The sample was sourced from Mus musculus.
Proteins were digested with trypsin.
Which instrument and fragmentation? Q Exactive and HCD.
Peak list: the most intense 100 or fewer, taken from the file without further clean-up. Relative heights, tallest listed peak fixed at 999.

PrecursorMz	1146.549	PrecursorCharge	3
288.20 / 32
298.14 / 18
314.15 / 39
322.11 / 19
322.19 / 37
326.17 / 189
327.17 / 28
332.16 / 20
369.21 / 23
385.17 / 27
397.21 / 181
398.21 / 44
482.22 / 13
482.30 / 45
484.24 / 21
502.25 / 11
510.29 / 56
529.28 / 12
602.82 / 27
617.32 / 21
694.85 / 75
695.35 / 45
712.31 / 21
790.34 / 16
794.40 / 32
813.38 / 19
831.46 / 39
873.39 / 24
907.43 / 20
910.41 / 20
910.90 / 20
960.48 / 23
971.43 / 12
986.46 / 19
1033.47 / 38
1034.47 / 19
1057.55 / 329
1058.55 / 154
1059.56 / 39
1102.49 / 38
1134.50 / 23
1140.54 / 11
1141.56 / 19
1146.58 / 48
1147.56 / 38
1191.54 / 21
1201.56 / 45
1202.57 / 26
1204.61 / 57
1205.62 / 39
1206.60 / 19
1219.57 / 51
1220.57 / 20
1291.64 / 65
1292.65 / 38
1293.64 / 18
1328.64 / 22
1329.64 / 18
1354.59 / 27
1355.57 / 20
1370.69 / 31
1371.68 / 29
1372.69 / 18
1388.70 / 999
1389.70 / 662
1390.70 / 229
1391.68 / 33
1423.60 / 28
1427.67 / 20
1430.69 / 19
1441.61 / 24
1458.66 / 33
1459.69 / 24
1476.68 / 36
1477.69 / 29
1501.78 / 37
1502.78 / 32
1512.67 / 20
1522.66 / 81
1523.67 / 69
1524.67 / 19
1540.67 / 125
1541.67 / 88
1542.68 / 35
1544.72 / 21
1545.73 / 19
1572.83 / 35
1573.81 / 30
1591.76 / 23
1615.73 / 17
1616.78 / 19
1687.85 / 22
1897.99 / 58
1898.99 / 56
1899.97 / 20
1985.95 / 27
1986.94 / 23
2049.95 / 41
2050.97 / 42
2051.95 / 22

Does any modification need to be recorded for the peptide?
Yes, it bears oxidation on M3.

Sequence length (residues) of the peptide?
Residue count: 32.

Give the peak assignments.
y2 = 288.20, PSF-H2O internal = 314.15, b3 = 322.11, PLD internal = 326.17, PLD internal M+1 = 327.17, PSF internal = 332.16, ALPS internal = 369.21, PLDA internal = 397.21, PLDA internal M+1 = 398.21, PLDAL internal = 510.29, y9++ = 529.28, y10++ = 602.82, y5 = 617.32, y12++ = 694.85, y12++ M+1 = 695.35, b14-H2O++ = 712.31, y7 = 831.46, y8 = 960.48, b10 = 971.43, y9 = 1057.55, y9 M+1 = 1058.55, y9 M+2 = 1059.56, b11 = 1134.50, parent-H2O+++ = 1140.54, y10 = 1204.61, y10 M+1 = 1205.62, y11 = 1291.64, y11 M+1 = 1292.65, y23-H2O++ = 1293.64, b13 = 1354.59, y12-H2O = 1370.69, y12-H2O M+1 = 1371.68, y12-H2O M+2 = 1372.69, y12 = 1388.70, y12 M+1 = 1389.70, y12 M+2 = 1390.70, b14-H2O = 1423.60, b14 = 1441.61, b15-CH4SO = 1476.68, b15-CH4SO M+1 = 1477.69, y13 = 1501.78, y13 M+1 = 1502.78, a15 = 1512.67, b15-H2O = 1522.66, b15-H2O M+1 = 1523.67, b15-H2O M+2 = 1524.67, b15 = 1540.67, b15 M+1 = 1541.67, b15 M+2 = 1542.68, y14 = 1572.83, y15 = 1687.85, y17 = 1897.99, y17 M+1 = 1898.99, b20-CH4SO = 1985.95, b20-CH4SO M+1 = 1986.94, b20 = 2049.95

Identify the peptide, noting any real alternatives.
SSM[+15.9949]PAGSVTHYGYSVPLDALPSFPETLAEELR (0.90)

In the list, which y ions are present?
y2, y5, y7, y8, y9, y10, y11, y12, y13, y14, y15 and y17.

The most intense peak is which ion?
m/z 1388.70 is labelled y12, which refers to the last 12 residues (PSFPETLAEELR), charge 1+.

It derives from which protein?
Huntingtin-associated protein 1 (Hap1, O35668), residues 403 to 434.

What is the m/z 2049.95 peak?
You are looking at b20 at m/z 2049.95, which corresponds to the first 20 residues (SSMPAGSVTHYGYSVPLDAL), charge 1+.